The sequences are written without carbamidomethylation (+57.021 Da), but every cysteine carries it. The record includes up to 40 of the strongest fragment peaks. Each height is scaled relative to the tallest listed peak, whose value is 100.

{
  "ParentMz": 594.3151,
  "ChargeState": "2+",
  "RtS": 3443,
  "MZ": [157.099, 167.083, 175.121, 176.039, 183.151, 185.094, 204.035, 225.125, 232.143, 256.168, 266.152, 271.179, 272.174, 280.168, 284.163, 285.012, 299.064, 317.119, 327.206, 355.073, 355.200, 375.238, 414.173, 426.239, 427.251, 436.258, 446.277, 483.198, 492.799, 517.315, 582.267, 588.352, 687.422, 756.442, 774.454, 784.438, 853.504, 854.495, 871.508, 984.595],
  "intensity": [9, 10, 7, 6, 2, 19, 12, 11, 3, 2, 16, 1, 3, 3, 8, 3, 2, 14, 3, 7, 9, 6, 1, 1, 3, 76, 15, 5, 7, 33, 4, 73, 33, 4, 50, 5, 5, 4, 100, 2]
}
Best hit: [+43.0058]-CLPSVAAASIR, strong
Modifications: carbamylation on the N-terminus | Formula: C49H86N16O16S | Monoisotopic mass: 1186.6128 Da | Matched intensity: 84% | Organism: Homo sapiens | Precursor neutral mass: 1186.616 Da | Residues whose order the peaks leave open: S9-I10
Annotation: y9 at 871.508, y9^2 at 436.258, y6 at 588.352, y8 at 774.454, y7 at 687.422, y5 at 517.315, internal PS at 185.094, internal PSV-18 at 266.152, y4 at 446.277, internal PS-18 at 167.083, internal PSVA at 355.200, internal PS-28 at 157.099, internal PSV at 284.163, y1 at 175.121, y10^2 at 492.799, y3 at 375.238, y9-18 at 853.504, y8-18 at 756.442, y9-18^2 at 427.251, y10 at 984.595, internal PSVAA at 426.239, y2-17 at 271.179

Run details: Origin (species): Homo sapiens. Proteins were subjected to digestion with trypsin. The experiment used HCD for fragmentation.